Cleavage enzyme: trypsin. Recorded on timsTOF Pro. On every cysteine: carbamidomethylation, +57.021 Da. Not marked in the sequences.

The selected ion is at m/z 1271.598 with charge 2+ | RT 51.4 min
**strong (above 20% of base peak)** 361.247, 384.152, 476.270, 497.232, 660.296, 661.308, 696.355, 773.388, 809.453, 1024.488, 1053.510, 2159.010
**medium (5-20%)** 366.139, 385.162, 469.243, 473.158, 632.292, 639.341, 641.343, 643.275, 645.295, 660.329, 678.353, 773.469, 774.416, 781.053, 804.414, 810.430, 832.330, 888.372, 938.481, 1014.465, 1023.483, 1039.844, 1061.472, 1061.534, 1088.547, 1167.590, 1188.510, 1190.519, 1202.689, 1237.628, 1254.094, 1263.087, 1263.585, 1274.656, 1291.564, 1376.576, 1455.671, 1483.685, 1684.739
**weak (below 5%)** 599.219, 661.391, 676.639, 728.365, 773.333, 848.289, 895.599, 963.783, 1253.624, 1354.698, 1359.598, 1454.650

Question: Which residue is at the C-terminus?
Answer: K, that is, lysine.

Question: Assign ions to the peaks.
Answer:
361.247	y3+ +ITK
476.270	y4+ +D
639.341	y5+ +Y
696.355	y6+ +G
809.453	y7+ +L
938.481	y8+ +E
1053.510	y9+ +D
1253.624	y11+ +SI
1354.698	y12+ +T
1023.483	y18++
2159.010	y19+ +L
384.152	b4+
497.232	b5+ +L
660.296	b6+ +Y
773.388	b7+ +L
1188.510	b11+
1376.576	b13+ +TS
678.353	y6-H2O+
1014.465	y18-H2O++
366.139	b4-H2O+
643.275	b6-NH3+
469.243	a5+
1263.087	precursor-NH3++
1263.585	precursor-NH3++ M+1

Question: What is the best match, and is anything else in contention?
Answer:
#1 (-17.03)-QSGQLYLGDNETSIDELGYDITK (99%)

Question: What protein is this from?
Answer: TonB accessory protein exbD (exbD, A0A0H3C9Q8), residues 73 to 95.

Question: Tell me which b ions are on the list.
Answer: b4, b5, b6, b7, b11 and b13.

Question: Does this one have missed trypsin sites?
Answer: None.

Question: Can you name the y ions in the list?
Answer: y3, y4, y5, y6, y7, y8, y9, y11, y12, y18 and y19.